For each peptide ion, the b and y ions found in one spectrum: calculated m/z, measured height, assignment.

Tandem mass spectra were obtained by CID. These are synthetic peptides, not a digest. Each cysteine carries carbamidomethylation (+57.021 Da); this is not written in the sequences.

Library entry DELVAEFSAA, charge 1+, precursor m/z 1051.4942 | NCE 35
358.161|0.01 "b3"
395.193|0.01 "y4"
457.229|0.03 "b4"
524.235|0.02 "y5"
528.266|0.03 "b5"
595.272|0.05 "y6"
657.309|0.14 "b6"
694.341|0.03 "y7"
804.377|0.48 "b7"
807.425|0.04 "y8"
891.409|0.40 "b8"
936.467|0.04 "y9"
962.447|1.00 "b9"

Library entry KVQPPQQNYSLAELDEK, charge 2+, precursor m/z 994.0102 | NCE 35
276.155|0.01 "y2"
356.229|0.10 "b3"
391.182|0.06 "y3"
452.735|0.01 "y8++"
453.282|0.01 "b4"
504.266|0.12 "y4"
534.266|0.01 "y9++"
542.283|0.01 "b9++"
550.335|0.01 "b5"
591.288|0.01 "y10++"
633.309|0.12 "y5"
642.341|0.01 "b11++"
655.317|0.01 "y11++"
678.393|0.04 "b6"
704.346|0.14 "y6"
719.346|0.01 "y12++"
742.381|0.03 "b13++"
767.873|0.09 "y13++"
798.923|0.04 "b14++"
806.452|0.04 "b7"
816.399|1.00 "y14++"
817.430|0.10 "y7"
856.436|0.02 "b15++"
880.429|0.06 "y15++"
904.462|0.14 "y8"
920.495|0.08 "b8"
920.957|0.08 "b16++"
1067.526|0.08 "y9"
1083.558|0.05 "b9"
1170.590|0.04 "b10"
1181.568|0.13 "y10"
1283.674|0.09 "b11"
1309.627|0.04 "y11"
1354.711|0.11 "b12"
1437.686|0.02 "y12"
1483.754|0.14 "b13"
1534.738|0.11 "y13"
1596.838|0.08 "b14"
1631.791|0.90 "y14"
1711.865|0.22 "b15"
1759.850|0.01 "y15"
1840.908|0.03 "b16"
1858.918|0.02 "y16"

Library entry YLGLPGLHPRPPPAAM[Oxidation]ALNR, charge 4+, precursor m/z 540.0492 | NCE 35
175.119|0.01 "y1"
237.145|0.01 "y4++"
277.155|1.00 "b2"
289.162|0.04 "y2"
310.663|0.09 "y5++"
334.176|0.13 "b3"
346.181|0.07 "y6++"
401.233|0.01 "b11+++"
402.246|0.12 "y3"
426.242|0.05 "b8++"
430.226|0.01 "y8++"
436.240|0.01 "y12+++"
447.260|0.14 "b4"
473.283|0.24 "y4"
478.753|0.01 "y9++"
481.926|0.06 "y13+++"
513.293|0.15 "b15+++"
519.621|0.05 "y14+++"
527.279|0.13 "y10++"
552.819|0.02 "b10++"
601.334|0.01 "b6"
601.346|0.01 "b11++"
608.674|0.09 "y17+++"
620.318|0.14 "y5"
649.872|0.01 "b12++"
653.856|0.42 "y12++"
661.693|0.01 "b19+++"
691.356|0.02 "y6"
698.398|0.01 "b13++"
714.419|0.01 "b7"
722.385|0.07 "y13++"
733.917|0.13 "b14++"
762.393|0.03 "y7"
769.436|0.26 "b15++"
778.928|0.01 "y14++"
807.438|0.02 "y15++"
842.953|0.07 "b16++"
851.477|0.01 "b8"
855.965|0.16 "y16++"
859.445|0.01 "y8"
912.507|0.01 "y17++"
956.498|0.01 "y9"
1053.551|0.01 "y10"
1104.631|0.01 "b10"
1209.652|0.01 "y11"